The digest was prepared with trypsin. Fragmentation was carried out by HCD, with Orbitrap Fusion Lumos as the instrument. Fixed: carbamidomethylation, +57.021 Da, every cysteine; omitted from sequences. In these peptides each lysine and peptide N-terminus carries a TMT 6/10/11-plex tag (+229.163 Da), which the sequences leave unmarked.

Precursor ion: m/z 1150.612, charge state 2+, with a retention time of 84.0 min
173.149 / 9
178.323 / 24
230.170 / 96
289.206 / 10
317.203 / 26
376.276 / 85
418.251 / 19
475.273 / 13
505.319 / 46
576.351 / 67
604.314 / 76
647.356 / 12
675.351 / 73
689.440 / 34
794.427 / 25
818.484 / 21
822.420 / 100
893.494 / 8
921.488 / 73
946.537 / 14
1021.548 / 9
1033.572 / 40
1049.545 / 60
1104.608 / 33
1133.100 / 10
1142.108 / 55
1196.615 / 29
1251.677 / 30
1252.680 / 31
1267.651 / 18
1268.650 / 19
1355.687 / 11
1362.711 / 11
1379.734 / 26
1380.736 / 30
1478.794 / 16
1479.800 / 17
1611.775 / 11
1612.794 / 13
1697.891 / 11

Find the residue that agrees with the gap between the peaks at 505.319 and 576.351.
Gap 71.032: alanine (A), residue mass 71.037.

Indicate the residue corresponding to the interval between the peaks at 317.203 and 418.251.
The observed gap, 101.048, agrees with the residue mass of threonine (T), 101.048.

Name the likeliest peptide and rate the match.
STGEAFVQFASQEIAEK
Certainty: secure, 99%
Could also be: none found

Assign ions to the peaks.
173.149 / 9 none
178.323 / 24 none
230.170 / 96 tag ion
289.206 / 10 a1
317.203 / 26 b1
376.276 / 85 y1
418.251 / 19 b2
475.273 / 13 b3
505.319 / 46 y2
576.351 / 67 y3
604.314 / 76 b4
647.356 / 12 a5
675.351 / 73 b5
689.440 / 34 y4
794.427 / 25 a6
818.484 / 21 y5
822.420 / 100 b6
893.494 / 8 a7
921.488 / 73 b7
946.537 / 14 y6
1021.548 / 9 a8
1033.572 / 40 y7
1049.545 / 60 b8
1104.608 / 33 y8
1133.100 / 10 none
1142.108 / 55 precursor-NH3 2+
1196.615 / 29 b9
1251.677 / 30 y9
1252.680 / 31 y9 iso1
1267.651 / 18 b10
1268.650 / 19 b10 iso1
1355.687 / 11 none
1362.711 / 11 y10-NH3
1379.734 / 26 y10
1380.736 / 30 y10 iso1
1478.794 / 16 y11
1479.800 / 17 y11 iso1
1611.775 / 11 b13
1612.794 / 13 none
1697.891 / 11 none

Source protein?
Heterogeneous nuclear ribonucleoprotein H (HNRNPH1, P31943), residues 151 to 167 (other genes whose proteins hold it: 1).

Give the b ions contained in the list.
b1, b2, b3, b4, b5, b6, b7, b8, b9, b10 and b13.

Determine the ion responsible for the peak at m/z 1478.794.
It is y11 at m/z 1478.794: the last 11 residues (VQFASQEIAEK), charge 1+.